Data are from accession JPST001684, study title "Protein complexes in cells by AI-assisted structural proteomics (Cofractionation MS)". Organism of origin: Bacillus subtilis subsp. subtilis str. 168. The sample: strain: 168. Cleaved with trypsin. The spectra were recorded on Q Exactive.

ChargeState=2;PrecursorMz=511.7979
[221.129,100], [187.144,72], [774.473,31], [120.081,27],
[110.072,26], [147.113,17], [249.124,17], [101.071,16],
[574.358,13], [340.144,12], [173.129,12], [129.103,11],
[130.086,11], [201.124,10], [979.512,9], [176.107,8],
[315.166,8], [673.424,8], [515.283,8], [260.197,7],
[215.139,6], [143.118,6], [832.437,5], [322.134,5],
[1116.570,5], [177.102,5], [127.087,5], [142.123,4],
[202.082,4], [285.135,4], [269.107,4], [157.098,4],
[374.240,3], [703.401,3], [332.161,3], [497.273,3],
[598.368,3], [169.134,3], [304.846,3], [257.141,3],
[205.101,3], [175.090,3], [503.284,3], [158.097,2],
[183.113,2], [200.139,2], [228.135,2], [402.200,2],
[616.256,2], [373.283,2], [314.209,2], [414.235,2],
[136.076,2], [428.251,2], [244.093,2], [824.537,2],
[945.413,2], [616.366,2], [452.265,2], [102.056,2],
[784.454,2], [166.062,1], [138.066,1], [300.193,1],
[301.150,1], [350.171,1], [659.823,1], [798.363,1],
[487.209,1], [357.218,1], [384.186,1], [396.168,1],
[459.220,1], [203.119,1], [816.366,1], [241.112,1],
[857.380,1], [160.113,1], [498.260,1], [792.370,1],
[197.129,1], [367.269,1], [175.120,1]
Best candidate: TFTVSNLIK, probability 0.99
Theoretical neutral mass: 1021.5808 Da
Precursor mass error: +0.4 ppm
Matched intensity: 52%
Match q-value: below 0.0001
Source protein: UvrABC system protein B (uvrB, P37954)
Neutral mass: 1021.581 Da
Order not fixed by the main ion series: T1-F2, S5-N6
Peak assignments:
mz,ion
120.081,imm(F)
129.103,y1-H2O
130.086,y1-NH3
147.113,y1
173.129,TV-CO internal
183.113,TV-H2O internal
200.139,NL-CO internal
201.124,TV internal
202.082,SN internal
221.129,a2
228.135,NL internal
249.124,b2
260.197,y2
301.150,VSN internal
315.166,SNL internal
332.161,b3-H2O
350.171,b3
373.283,y3
402.200,TVSN internal
414.235,VSNL internal
428.251,SNLI internal
452.265,y8-H2O++
503.284,parent-NH3++
574.358,y5
673.424,y6
774.473,y7